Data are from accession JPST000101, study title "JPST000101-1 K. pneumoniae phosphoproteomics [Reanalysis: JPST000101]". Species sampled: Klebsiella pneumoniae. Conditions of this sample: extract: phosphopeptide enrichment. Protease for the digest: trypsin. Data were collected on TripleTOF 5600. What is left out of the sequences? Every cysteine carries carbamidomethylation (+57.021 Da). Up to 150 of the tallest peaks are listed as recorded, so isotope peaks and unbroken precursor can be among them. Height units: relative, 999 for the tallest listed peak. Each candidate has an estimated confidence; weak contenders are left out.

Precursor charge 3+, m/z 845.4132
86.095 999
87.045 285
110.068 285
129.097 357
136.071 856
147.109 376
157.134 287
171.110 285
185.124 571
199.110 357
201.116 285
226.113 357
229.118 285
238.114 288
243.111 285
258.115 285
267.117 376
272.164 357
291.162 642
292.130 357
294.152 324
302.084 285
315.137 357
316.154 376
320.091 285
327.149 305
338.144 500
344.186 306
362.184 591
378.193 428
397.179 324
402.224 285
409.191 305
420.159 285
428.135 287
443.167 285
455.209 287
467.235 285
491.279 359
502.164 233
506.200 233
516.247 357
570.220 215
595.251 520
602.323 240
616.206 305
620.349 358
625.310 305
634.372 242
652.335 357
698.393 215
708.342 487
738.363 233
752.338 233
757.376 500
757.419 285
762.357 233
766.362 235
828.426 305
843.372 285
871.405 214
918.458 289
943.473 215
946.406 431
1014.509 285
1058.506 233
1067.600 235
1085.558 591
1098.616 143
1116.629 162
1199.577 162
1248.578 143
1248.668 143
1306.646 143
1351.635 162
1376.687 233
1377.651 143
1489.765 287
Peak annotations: 291.162: y3 +SGK; 378.193: y4 +S; 491.279: y5 +L; 757.376: y7 +HE; 828.426: y8 +A; 1014.509: y9 +W; 1085.558: y10 +A; 1248.578: y11 +Y; 1489.765: y14 +IGA; 946.406: b10; 602.323: y6-H2O; 943.473: y18-NH3²⁺; 157.134: a2; 243.111: int(GNA); 292.130: int(GAY); 320.091: int(GM[Oxidation]D); 338.144: int(AHE); 86.095: L/I immonium
Possible identities:
  IAAGM[Oxidation]DGNAEVIGAYAWAHELSSGK | 90%
Mods: oxidation on M5
Chemical formula: C110H168N30O37S
Mass error: +10.7 ppm
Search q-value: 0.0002
Measured neutral mass: 2533.218 Da